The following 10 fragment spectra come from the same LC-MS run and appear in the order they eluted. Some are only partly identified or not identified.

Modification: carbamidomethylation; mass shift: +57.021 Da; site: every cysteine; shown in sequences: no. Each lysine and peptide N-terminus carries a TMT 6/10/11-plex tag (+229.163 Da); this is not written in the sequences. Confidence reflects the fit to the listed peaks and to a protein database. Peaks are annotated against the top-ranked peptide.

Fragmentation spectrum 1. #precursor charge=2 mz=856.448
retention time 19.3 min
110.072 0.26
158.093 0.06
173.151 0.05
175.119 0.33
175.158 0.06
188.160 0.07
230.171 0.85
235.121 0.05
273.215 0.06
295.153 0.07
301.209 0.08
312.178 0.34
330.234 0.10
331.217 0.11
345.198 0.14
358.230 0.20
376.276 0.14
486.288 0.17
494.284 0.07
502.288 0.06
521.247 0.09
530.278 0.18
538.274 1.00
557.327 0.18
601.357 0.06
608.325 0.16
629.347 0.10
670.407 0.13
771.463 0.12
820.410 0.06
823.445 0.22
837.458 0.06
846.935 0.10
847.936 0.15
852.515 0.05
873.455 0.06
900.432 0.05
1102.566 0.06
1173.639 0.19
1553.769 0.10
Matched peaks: 110.072 -> imm(H); 158.093 -> y(1)-NH3; 175.119 -> y(1); 230.171 -> tag ion; 295.153 -> y(2)-NH3; 312.178 -> y(2); 330.234 -> a(1); 358.230 -> b(1); 486.288 -> b(2); 521.247 -> y(9)^2+; 538.274 -> y(4); 557.327 -> b(3); 670.407 -> b(4); 771.463 -> b(5); 852.515 -> b(6)-H2O; 1173.639 -> b(9)
Proposed peptides:
#1 QQALTVSTDPEHR at M+1 | 90%
Bond coverage: 8 of 12

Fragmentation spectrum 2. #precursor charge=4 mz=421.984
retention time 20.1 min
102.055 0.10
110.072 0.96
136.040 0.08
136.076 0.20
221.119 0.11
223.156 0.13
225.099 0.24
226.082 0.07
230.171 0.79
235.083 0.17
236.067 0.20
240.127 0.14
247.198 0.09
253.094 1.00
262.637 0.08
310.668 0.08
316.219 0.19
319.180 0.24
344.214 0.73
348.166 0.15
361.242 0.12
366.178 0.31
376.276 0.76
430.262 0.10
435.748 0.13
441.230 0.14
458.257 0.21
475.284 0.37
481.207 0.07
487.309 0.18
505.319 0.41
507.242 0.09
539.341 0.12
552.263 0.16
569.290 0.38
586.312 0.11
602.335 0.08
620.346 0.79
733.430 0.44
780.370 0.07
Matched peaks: 102.055 -> imm(E); 110.072 -> imm(H); 225.099 -> int. DH-CO; 230.171 -> tag ion; 253.094 -> int. DH; 316.219 -> a(1); 344.214 -> b(1); 366.178 -> int. IDH; 376.276 -> y(1); 430.262 -> a(2); 435.748 -> y(5)^2+; 441.230 -> b(2)-NH3; 458.257 -> b(2); 481.207 -> int. DHID; 487.309 -> y(2)-H2O; 505.319 -> y(2); 569.290 -> b(3)-NH3; 586.312 -> b(3); 602.335 -> y(3)-H2O; 620.346 -> y(3); 733.430 -> y(4)
Proposed peptides:
#1 NNQIDHIDEK at M+1 | 99%
Bond coverage: 8 of 9

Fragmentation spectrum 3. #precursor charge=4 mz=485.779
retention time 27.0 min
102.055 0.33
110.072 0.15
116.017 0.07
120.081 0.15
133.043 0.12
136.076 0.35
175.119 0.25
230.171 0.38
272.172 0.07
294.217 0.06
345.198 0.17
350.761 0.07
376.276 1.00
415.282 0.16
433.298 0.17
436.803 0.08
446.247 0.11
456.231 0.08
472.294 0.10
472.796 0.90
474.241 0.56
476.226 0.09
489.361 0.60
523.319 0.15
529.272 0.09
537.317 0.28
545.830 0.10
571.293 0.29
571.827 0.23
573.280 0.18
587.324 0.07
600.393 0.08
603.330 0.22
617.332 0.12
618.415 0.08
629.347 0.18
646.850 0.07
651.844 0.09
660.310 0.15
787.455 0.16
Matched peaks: 102.055 -> imm(E); 133.043 -> imm(C(cam)); 230.171 -> tag ion; 294.217 -> b(1)^2+; 350.761 -> b(2)^2+; 376.276 -> y(1); 415.282 -> b(3)^2+; 472.796 -> b(4)^2+; 489.361 -> y(2); 537.317 -> b(5)^2+; 600.393 -> y(3)-H2O; 617.332 -> b(6)^2+; 651.844 -> b(7)-H2O^2+
Proposed peptides:
#1 KLEDECSELK at M+2 | 99%
Bond coverage: 8 of 9

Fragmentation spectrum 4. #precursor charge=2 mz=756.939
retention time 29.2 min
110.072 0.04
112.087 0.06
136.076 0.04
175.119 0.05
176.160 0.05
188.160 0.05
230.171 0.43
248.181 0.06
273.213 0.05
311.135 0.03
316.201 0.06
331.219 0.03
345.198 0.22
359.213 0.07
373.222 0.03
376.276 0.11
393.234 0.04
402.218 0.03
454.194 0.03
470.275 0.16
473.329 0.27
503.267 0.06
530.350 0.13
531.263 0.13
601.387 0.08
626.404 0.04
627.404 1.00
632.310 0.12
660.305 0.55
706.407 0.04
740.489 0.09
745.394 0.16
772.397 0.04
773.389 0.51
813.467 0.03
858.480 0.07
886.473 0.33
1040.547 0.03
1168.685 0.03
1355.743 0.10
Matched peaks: 230.171 -> tag ion; 345.198 -> b(1); 376.276 -> y(1); 402.218 -> b(2); 473.329 -> y(2); 503.267 -> a(3); 530.350 -> y(3); 531.263 -> b(3); 627.404 -> y(4); 632.310 -> a(4); 660.305 -> b(4); 740.489 -> y(5); 745.394 -> a(5); 773.389 -> b(5); 858.480 -> a(6); 886.473 -> b(6); 1040.547 -> b(8); 1168.685 -> y(9)
Proposed peptides:
#1 N(deam)GEEIIPGPK | 99%
Bond coverage: 9 of 9

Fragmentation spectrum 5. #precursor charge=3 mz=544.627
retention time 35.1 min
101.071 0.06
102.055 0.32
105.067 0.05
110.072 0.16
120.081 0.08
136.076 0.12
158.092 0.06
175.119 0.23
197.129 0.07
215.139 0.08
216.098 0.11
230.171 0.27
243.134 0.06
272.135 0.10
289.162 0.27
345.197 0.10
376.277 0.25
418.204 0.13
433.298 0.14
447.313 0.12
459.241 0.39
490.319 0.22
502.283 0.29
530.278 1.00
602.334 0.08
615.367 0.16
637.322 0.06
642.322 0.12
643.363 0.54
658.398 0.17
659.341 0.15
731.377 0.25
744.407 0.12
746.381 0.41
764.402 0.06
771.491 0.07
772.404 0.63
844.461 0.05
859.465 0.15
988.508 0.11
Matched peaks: 101.071 -> imm(Q); 102.055 -> imm(E); 158.092 -> y(1)-NH3; 175.119 -> y(1); 215.139 -> int. LE-CO; 216.098 -> int. SQ; 230.171 -> tag ion; 243.134 -> int. LE; 272.135 -> y(2)-NH3; 289.162 -> y(2); 345.197 -> b(1); 418.204 -> y(3); 459.241 -> b(2); 502.283 -> a(3); 530.278 -> b(3); 615.367 -> a(4); 642.322 -> y(5)-NH3; 643.363 -> b(4); 744.407 -> a(5); 746.381 -> y(6); 772.404 -> b(5); 859.465 -> y(7); 988.508 -> y(8)
Proposed peptides:
#1 DNALELSQLENR at M+1 | 99%
Bond coverage: 9 of 11

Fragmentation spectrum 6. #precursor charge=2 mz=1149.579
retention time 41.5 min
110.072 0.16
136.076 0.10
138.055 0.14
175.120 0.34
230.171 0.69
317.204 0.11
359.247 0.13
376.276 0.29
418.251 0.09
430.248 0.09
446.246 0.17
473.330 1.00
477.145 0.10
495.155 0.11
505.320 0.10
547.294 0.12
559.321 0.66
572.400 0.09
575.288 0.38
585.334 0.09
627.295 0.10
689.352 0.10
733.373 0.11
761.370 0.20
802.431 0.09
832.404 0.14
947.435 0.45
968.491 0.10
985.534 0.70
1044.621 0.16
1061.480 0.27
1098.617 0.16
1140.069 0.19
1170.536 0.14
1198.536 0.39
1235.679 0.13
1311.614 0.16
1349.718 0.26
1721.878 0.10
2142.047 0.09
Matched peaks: 110.072 -> imm(H); 175.120 -> y(1); 230.171 -> tag ion; 317.204 -> b(1); 418.251 -> a(2); 446.246 -> b(2); 547.294 -> a(3); 559.321 -> y(5); 575.288 -> b(3); 733.373 -> a(4); 761.370 -> b(4); 832.404 -> b(5); 947.435 -> b(6); 985.534 -> y(9); 1061.480 -> b(7); 1098.617 -> y(10); 1140.069 -> precursor-NH3^2+; 1170.536 -> a(8); 1198.536 -> b(8); 1235.679 -> y(11); 1311.614 -> b(9); 1349.718 -> y(12); 1721.878 -> y(15)
Proposed peptides:
#1 SEEWADNHLPLTDAELAR at M+2 | 99%
Bond coverage: 11 of 17

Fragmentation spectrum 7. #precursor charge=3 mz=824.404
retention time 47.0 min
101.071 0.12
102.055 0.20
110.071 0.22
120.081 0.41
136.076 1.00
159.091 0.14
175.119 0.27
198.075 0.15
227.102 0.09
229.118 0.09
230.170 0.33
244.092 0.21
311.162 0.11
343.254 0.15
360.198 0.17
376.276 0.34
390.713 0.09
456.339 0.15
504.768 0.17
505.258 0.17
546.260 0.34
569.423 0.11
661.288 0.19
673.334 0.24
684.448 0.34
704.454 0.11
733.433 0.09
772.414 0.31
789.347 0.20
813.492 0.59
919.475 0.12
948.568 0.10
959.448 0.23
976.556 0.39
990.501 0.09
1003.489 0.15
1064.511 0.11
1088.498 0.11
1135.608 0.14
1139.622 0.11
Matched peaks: 101.071 -> imm(Q); 102.055 -> imm(E); 136.076 -> imm(Y); 175.119 -> y(1); 229.118 -> int. ID; 230.170 -> tag ion; 244.092 -> int. NE; 343.254 -> b(1); 360.198 -> y(3); 456.339 -> b(2); 546.260 -> y(5); 569.423 -> b(3); 661.288 -> y(6); 684.448 -> b(4); 789.347 -> y(7); 813.492 -> b(5); 959.448 -> y(9); 976.556 -> b(6); 1088.498 -> y(10); 1139.622 -> b(7)
Proposed peptides:
#1 LLIDEYYNEEGLQN(deam)GEGQR at M+1 | 90%
Bond coverage: 14 of 18

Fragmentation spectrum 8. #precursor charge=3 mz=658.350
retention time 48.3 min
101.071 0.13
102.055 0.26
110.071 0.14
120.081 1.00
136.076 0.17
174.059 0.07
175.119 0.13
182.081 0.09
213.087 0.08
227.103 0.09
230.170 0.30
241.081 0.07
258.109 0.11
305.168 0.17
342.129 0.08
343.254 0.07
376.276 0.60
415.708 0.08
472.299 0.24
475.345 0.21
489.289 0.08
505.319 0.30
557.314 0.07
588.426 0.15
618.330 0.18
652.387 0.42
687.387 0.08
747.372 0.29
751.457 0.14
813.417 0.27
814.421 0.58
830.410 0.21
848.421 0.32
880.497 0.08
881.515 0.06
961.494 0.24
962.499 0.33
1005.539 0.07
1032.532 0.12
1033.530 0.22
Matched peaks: -
Proposed peptides: unidentified

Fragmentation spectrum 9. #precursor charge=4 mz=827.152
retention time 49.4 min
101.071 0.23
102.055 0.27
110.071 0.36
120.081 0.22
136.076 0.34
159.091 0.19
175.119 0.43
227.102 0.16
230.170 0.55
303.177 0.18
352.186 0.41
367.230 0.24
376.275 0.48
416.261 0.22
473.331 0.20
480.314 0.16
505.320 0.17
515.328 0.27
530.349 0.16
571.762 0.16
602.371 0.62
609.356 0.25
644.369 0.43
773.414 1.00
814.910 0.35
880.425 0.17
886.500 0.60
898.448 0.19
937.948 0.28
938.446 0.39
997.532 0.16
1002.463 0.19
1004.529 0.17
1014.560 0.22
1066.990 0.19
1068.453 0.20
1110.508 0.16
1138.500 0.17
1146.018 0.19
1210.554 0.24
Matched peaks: 101.071 -> imm(Q); 102.055 -> imm(E); 110.071 -> imm(H); 175.119 -> y(1); 230.170 -> tag ion; 303.177 -> y(2); 367.230 -> b(1); 416.261 -> y(3); 480.314 -> b(2); 515.328 -> y(4); 571.762 -> b(8)^2+; 609.356 -> b(3); 644.369 -> y(5); 773.414 -> y(6); 814.910 -> b(10)^2+; 880.425 -> b(11)^2+; 886.500 -> y(7); 898.448 -> b(6); 937.948 -> b(12)^2+; 938.446 -> b(12)^2+ 13C; 997.532 -> y(8)-NH3; 1002.463 -> b(13)^2+; 1014.560 -> y(8); 1066.990 -> b(14)^2+; 1110.508 -> b(15)^2+; 1146.018 -> b(16)^2+
Proposed peptides:
#1 HLESSDEDEKMDEESAQIEEVLQR at M+1 | 98%
Bond coverage: 19 of 23

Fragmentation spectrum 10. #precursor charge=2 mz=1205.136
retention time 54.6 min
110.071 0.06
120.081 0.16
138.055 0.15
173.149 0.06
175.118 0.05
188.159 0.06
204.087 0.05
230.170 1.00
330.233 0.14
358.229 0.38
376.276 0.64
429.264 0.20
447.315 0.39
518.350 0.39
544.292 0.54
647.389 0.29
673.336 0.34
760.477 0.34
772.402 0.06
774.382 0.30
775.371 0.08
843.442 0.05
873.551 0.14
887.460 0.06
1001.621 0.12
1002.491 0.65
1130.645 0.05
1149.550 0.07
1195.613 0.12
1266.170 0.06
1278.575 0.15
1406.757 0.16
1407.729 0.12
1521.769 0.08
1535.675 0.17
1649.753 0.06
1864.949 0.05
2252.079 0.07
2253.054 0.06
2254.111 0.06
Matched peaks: 120.081 -> imm(F); 230.170 -> tag ion; 330.233 -> a(1); 358.229 -> b(1); 376.276 -> y(1); 429.264 -> b(2); 447.315 -> y(2); 518.350 -> y(3); 544.292 -> b(3); 647.389 -> y(4); 673.336 -> b(4); 760.477 -> y(5); 774.382 -> b(5); 873.551 -> y(6); 887.460 -> b(6); 1001.621 -> y(7); 1002.491 -> b(7); 1130.645 -> y(8); 1149.550 -> b(8); 1195.613 -> precursor-H2O^2+; 1406.757 -> y(10); 1864.949 -> y(14)
Proposed peptides:
#1 QADETLDFEEQILEAAK at M+1 | 99%
Bond coverage: 16 of 16

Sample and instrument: The sample derives from Homo sapiens. Quantitative proteomics comparing synovial tissue from rheumatoid arthritis and osteoarthritis patients undergoing joint replacement. Patient samples were pooled into three groups per disease, TMT-labelled, combined into one multiplex and fractionated by high pH reversed phase; each run is one fraction of the mixed sample. Recorded for this sample: run type: fraction series; material: synovial tissue; mixed groups: rheumatoid arthritis pools and osteoarthritis pools; extract: high pH reversed-phase peptide fraction. Proteins were proteolysed with trypsin. Measured on Q Exactive (HCD).